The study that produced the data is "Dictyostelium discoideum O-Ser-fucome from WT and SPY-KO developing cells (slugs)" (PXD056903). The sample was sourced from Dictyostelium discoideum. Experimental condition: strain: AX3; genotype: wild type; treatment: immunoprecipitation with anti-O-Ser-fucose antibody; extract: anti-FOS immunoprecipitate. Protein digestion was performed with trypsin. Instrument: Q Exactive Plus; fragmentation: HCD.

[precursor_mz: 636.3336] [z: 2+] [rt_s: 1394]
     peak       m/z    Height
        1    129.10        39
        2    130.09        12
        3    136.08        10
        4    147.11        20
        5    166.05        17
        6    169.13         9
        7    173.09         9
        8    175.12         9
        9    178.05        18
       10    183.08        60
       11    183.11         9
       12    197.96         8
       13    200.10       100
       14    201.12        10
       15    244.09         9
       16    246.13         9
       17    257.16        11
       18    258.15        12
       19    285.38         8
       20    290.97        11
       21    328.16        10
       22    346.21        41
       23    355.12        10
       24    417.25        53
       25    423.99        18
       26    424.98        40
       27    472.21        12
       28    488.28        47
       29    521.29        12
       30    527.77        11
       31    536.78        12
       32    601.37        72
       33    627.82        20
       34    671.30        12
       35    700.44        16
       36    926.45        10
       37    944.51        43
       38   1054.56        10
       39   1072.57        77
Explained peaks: 147.11 is y1 +K; 346.21 is y3 +AQ; 417.25 is y4 +A; 488.28 is y5 +A; 601.37 is y6 +L; 700.44 is y7 +V; 944.51 is y9 +DE; 1072.57 is y10 +Q; 536.78 is y10++; 200.10 is b2 +AQ; 328.16 is b3 +Q; 671.30 is b6 +DEV; 129.10 is y1-H2O; 130.09 is y1-NH3; 257.16 is y2-H2O; 258.15 is y2-NH3; 1054.56 is y10-H2O; 183.08 is b2-NH3; 627.82 is precursor-NH3++; 244.09 is int(QD)
Peptide matches: {"AQQDEVLAAAQK": "99%"}
Modified residues: none | Formula: C53H90N16O20 | Bond coverage: 8 of 11 | Protein: Actin binding protein (DDB_G0281499, Q54TU2) | Protein positions: 1633-1644 | Organism: Dictyostelium discoideum | Neutral mass: 1270.653 Da | Order not shown by the fragments: A1-Q2, D4-E5, A10-Q11